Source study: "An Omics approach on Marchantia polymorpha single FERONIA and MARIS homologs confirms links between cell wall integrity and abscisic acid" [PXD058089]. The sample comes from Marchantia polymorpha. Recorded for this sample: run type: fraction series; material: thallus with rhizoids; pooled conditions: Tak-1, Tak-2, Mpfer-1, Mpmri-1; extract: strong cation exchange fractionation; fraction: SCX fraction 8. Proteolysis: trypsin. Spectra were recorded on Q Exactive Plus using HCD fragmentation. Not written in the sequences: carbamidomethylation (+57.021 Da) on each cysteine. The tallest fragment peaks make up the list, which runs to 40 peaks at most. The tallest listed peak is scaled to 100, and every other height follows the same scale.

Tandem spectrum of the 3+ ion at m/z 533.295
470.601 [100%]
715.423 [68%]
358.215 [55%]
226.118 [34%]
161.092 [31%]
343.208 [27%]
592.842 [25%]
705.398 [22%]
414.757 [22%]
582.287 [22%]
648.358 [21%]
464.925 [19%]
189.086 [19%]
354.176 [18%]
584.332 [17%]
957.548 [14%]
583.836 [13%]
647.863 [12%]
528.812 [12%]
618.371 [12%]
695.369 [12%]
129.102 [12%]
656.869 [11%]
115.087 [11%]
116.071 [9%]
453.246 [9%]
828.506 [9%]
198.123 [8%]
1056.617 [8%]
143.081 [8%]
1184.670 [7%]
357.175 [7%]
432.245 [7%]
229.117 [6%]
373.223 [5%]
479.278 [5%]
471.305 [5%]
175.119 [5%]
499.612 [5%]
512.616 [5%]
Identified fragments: y(1) +R at 175.119; y(3) +PA at 343.208; y(4) +K at 471.305; y(5) +F at 618.371; y(6) +P at 715.423; y(6)^2 at 358.215; y(7) +I at 828.506; y(7)^2 at 414.757; y(8) +E at 957.548; y(8)^2 at 479.278; y(9) +V at 1056.617; y(9)^2 at 528.812; y(10) +Q at 1184.670; y(10)^2 at 592.842; y(11)^2 +Q at 656.869; y(12)^2 +P at 705.398; y(12)^3 at 470.601; y(13)^3 +S at 499.612; b(2) +TS at 189.086; y(10)-H2O^2 at 583.836; y(10)-NH3^2 at 584.332; y(11)-H2O^2 at 647.863; y(11)-NH3^2 at 648.358; a(2) at 161.092; PQ-CO internal at 198.123; PQ internal at 226.118; VE internal at 229.117; PQQ internal at 354.176; QVE internal at 357.175; PFK internal at 373.223; PQQV internal at 453.246; PQQVE internal at 582.287; PQQVEI internal at 695.369
Peptide: TSPQQVEIPFKPAR
How sure: 0.99
Molecular formula: C72H116N20O21
Share of listed intensity explained: 90%
Bonds covered: 12 of 13
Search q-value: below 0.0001
Protein: aconitate hydratase (AXG93_1409s1050, A0A176WHX0)
Species: Marchantia polymorpha
Measured neutral mass: 1596.863 Da
Order not shown by the fragments: P12-A13